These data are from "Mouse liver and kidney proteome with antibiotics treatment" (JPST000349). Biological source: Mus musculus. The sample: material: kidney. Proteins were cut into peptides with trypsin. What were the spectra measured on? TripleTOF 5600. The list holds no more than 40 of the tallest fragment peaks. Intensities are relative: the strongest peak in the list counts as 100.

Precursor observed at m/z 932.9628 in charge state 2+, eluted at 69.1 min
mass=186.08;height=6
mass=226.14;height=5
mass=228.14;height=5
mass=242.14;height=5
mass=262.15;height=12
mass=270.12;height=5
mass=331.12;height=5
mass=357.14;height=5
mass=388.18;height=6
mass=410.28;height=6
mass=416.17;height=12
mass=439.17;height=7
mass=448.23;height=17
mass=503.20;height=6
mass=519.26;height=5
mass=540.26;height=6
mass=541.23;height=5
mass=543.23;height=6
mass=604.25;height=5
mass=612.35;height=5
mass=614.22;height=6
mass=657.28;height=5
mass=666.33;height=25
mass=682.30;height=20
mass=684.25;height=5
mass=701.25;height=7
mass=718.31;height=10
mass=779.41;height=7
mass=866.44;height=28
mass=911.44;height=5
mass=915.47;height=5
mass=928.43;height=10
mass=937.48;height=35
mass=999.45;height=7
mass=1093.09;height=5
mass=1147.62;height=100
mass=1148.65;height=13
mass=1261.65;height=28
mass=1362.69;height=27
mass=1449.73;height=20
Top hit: GQETSTNPIASIFAWSR (0.99)
Modifications: none
Mass error: -0.3 ppm
Intensity explained: 73%
Bonds covered: 12 of 16
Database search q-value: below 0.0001
Observed mass: 1863.911 Da
Order not shown by the fragments: G1-Q2, E3-T4, P8-I9, S16-R17
Fragment ions:
262.15  y2
448.23  y3
519.26  y4
666.33  y5
779.41  y6
866.44  y7
937.48  y8
1147.62  y10
1261.65  y11
1362.69  y12
1449.73  y13
186.08  b2
416.17  b4
503.20  b5
604.25  b6
718.31  b7
928.43  b9
999.45  b10
388.18  a4